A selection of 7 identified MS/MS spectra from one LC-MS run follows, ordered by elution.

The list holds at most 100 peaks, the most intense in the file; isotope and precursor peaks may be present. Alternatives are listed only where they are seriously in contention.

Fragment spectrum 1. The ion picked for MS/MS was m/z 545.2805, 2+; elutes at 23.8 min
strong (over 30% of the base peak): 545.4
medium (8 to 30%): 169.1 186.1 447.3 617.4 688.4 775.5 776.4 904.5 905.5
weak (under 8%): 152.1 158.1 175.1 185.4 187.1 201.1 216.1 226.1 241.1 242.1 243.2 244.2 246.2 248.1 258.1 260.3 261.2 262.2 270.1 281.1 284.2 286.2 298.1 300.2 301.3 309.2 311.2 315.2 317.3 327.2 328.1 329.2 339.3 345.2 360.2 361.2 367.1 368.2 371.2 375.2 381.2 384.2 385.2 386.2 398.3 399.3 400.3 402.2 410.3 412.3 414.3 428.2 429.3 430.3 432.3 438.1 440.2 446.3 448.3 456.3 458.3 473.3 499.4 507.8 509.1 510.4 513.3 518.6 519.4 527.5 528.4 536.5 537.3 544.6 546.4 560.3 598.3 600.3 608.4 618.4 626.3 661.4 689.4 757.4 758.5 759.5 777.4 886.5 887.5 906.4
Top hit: GQESAGISVNK 0.99
Chemical formula: C44H76N14O18 | Matched intensity: 46% | Bonds covered: 8 of 10 | Observed mass: 1088.546 Da | Residues whose order the peaks leave open: G1-Q2, N10-K11
Ion assignments: y2 261.2, y3 360.2, y4 447.3, y5 560.3, y6 617.4, y7 688.4, y8 775.5, y9 904.5, b2 186.1, b3 315.2, b4 402.2, b5 473.3, y2-H2O 243.2, y2-NH3 244.2, y6-NH3 600.3, y8-H2O 757.4, y9-H2O 886.5, y10-H2O++ 507.8, b2-NH3 169.1, b3-NH3 298.1, b4-H2O 384.2, b5-NH3 456.3, b7-NH3 626.3, a2 158.1, precursor-H2O++ 536.5, y4 13C 448.3, y6 13C 618.4, y7 13C 689.4, y8 13C 776.4, y9 13C 905.5

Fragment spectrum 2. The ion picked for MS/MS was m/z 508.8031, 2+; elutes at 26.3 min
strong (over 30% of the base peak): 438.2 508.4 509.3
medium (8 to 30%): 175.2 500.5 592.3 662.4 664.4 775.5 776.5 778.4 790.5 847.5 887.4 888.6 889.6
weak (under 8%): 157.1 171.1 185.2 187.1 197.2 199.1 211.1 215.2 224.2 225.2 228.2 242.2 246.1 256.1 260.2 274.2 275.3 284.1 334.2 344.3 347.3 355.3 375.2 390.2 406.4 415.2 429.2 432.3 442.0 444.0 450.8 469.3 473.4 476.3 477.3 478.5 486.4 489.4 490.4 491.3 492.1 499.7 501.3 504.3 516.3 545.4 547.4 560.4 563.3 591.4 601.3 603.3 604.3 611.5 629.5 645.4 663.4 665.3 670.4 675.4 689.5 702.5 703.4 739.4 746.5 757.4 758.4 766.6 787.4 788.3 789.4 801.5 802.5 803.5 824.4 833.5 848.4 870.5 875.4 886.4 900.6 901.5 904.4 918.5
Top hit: KLLADESIK 0.99
Chemical formula: C45H81N11O15 | Matched intensity: 17% | Bonds covered: 8 of 8 | Observed mass: 1015.592 Da | Residues whose order the peaks leave open: none
Ion assignments: y2 260.2, y3 347.3, y4 476.3, y5 591.4, y6 662.4, y7 775.5, y8 888.6, b3 355.3, b6 670.4, b7 757.4, b8 870.5, b2-H2O 224.2, b7-H2O 739.4, y6 13C 663.4, y7 13C 776.5, y8 13C 889.6

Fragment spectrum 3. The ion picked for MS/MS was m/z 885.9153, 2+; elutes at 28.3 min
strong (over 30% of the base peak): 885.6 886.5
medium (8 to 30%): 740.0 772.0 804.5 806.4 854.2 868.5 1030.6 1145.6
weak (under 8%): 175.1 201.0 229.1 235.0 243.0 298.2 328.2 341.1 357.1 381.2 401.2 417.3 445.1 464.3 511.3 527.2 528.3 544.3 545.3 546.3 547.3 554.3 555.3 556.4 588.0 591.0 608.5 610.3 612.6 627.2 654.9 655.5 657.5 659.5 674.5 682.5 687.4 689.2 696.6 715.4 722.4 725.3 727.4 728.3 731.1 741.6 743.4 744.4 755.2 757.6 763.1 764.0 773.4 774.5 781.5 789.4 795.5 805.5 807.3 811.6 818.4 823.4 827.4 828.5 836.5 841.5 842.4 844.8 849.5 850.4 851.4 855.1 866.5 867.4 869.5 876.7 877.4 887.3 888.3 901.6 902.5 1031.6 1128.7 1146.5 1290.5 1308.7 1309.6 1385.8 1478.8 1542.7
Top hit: VESM[Oxidation]YDEQVKELER 0.99
Chemical formula: C74H119N19O29S | Matched intensity: 21% | Bonds covered: 12 of 13 | Observed mass: 1769.816 Da | Residues whose order the peaks leave open: L12-E13
Ion assignments: y1 175.1, y3 417.3, y4 546.3, y5 674.5, y6 773.4, y7 901.6, y8 1030.6, y9 1145.6, y10 1308.7, y10++ 654.9, y11++ 728.3, y12 1542.7, y12++ 772.0, y13++ 836.5, b2 229.1, y13-H2O++ 827.4, b3-H2O 298.2, b4-H2O 445.1, a2 201.0, y4 13C 547.3, y6 13C 774.5, y7 13C 902.5, y8 13C 1031.6, y9 13C 1146.5, y10 13C 1309.6

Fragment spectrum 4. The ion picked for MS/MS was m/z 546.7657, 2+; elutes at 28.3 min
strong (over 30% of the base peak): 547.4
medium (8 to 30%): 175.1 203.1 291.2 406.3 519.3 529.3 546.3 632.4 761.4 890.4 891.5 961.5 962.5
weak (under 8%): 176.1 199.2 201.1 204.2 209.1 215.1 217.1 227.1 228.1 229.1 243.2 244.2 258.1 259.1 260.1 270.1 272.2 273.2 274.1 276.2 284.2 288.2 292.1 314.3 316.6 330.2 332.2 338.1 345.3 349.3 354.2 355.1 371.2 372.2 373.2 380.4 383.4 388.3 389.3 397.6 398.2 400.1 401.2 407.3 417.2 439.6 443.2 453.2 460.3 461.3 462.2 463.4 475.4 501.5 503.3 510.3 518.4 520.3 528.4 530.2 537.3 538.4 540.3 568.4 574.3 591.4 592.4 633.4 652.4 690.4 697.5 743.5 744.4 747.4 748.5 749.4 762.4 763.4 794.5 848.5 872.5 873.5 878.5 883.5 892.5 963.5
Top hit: MAEELIDSGK 0.99
Chemical formula: C45H77N11O18S | Matched intensity: 39% | Bonds covered: 8 of 9 | Observed mass: 1091.517 Da | Residues whose order the peaks leave open: G9-K10
Ion assignments: y2 204.2, y3 291.2, y4 406.3, y5 519.3, y6 632.4, y7 761.4, y8 890.4, y9 961.5, b2 203.1, b3 332.2, b4 461.3, b5 574.3, y8-H2O 872.5, b4-H2O 443.2, a2 175.1, y4 13C 407.3, y5 13C 520.3, y6 13C 633.4, y7 13C 762.4, y8 13C 891.5, y9 13C 962.5

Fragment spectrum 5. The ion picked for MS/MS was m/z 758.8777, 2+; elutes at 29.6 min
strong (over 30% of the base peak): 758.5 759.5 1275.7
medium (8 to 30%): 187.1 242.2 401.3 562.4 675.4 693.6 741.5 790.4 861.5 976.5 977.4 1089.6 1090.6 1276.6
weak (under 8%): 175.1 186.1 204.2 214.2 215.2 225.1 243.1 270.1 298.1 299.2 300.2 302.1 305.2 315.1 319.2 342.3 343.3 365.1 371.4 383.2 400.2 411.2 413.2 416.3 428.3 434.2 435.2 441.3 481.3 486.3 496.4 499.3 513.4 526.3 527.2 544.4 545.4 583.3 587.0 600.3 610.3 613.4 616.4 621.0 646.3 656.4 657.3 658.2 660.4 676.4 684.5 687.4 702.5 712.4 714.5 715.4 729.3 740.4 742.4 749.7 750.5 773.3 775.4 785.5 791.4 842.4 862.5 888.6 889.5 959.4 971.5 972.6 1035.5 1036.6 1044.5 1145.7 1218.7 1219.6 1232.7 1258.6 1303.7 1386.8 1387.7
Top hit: IQGELDADLQETGK 0.99
Chemical formula: C63H105N17O26 | Matched intensity: 44% | Bonds covered: 12 of 13 | Observed mass: 1515.741 Da | Residues whose order the peaks leave open: G13-K14
Ion assignments: y2 204.2, y3 305.2, y4 434.2, y5 562.4, y6 675.4, y7 790.4, y8 861.5, y9 976.5, y10 1089.6, y11 1218.7, y12 1275.7, y13++ 702.5, b2 242.2, b3 299.2, b4 428.3, b6 656.4, b8 842.4, y2-H2O 186.1, y2-NH3 187.1, y4-H2O 416.3, y5-H2O 544.4, y9-NH3 959.4, y12-NH3 1258.6, y13-H2O++ 693.6, b2-NH3 225.1, b4-NH3 411.2, a2 214.2, a4 400.2, a5 513.4, y4 13C 435.2, y6 13C 676.4, y7 13C 791.4, y8 13C 862.5, y9 13C 977.4, y10 13C 1090.6, y11 13C 1219.6, y12 13C 1276.6

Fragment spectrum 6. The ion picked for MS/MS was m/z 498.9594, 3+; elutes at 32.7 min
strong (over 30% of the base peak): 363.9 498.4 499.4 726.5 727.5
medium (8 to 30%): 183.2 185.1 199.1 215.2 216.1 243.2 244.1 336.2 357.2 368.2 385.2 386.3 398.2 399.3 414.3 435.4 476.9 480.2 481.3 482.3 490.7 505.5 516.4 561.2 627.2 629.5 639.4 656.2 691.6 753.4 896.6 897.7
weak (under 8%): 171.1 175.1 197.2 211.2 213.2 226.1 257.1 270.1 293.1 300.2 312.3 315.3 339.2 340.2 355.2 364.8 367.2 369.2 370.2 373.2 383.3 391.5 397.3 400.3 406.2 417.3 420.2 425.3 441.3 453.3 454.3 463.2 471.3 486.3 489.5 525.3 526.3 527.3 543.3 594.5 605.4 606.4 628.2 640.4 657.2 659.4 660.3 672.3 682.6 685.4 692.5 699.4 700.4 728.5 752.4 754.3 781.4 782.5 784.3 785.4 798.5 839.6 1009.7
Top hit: IENELGIPIVNKR 0.99
Chemical formula: C66H115N19O20 | Matched intensity: 36% | Bonds covered: 11 of 12 | Observed mass: 1493.856 Da | Residues whose order the peaks leave open: N11-K12
Ion assignments: y1 175.1, y3 417.3, y4 516.4, y5 629.5, y5++ 315.3, y6 726.5, y6++ 363.9, y7 839.6, y8 896.6, y9 1009.7, y9++ 505.5, y11++ 627.2, y12++ 691.6, b2 243.2, b3 357.2, b4 486.3, b6 656.2, b7++ 385.2, b3-H2O 339.2, b3-NH3 340.2, b6-NH3 639.4, b9-H2O++ 481.3, a2 215.2, b6 13C 657.2, y6 13C 727.5

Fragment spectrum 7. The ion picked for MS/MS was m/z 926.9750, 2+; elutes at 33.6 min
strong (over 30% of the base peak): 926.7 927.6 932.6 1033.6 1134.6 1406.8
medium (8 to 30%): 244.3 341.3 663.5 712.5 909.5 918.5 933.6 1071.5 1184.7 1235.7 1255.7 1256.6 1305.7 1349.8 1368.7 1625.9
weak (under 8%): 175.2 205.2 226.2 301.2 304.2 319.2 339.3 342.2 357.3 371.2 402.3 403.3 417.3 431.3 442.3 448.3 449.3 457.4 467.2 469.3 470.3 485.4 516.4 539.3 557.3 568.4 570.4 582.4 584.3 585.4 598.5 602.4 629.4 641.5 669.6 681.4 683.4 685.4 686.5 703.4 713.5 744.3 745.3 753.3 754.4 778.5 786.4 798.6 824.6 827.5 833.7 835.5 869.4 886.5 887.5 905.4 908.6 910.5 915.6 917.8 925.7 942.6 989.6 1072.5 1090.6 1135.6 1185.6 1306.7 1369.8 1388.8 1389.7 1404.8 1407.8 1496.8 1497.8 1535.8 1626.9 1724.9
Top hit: KVEQIALEDDYFVQR 0.99
Chemical formula: C83H129N21O27 | Matched intensity: 21% | Bonds covered: 12 of 14 | Observed mass: 1851.935 Da | Residues whose order the peaks leave open: Y11-F12, V13-Q14
Ion assignments: y1 175.2, y3 402.3, y5 712.5, y6 827.5, y7 942.6, y8 1071.5, y9 1184.7, y10 1255.7, y11 1368.7, y12 1496.8, y13 1625.9, y14 1724.9, b3 357.3, b4 485.4, b5 598.5, b6 669.6, b3-H2O 339.3, a4 457.4, a5 570.4, a6 641.5, y5 13C 713.5, y8 13C 1072.5, y9 13C 1185.6, y10 13C 1256.6, y11 13C 1369.8, y12 13C 1497.8, y13 13C 1626.9

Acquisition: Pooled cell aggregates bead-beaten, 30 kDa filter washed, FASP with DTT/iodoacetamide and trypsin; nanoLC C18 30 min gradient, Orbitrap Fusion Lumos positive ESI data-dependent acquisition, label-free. The sample: organism: enrichment culture (Acetobacterium wieringae and Comamonas sp.); material: cells; medium: H2/bicarbonate minimal medium; treatment: no isoprene; time: 10 days. The proteins were cleaved with trypsin. Setup: Orbitrap Fusion Lumos, HCD. Fragment masses are of low resolution, good to about 0.5 m/z.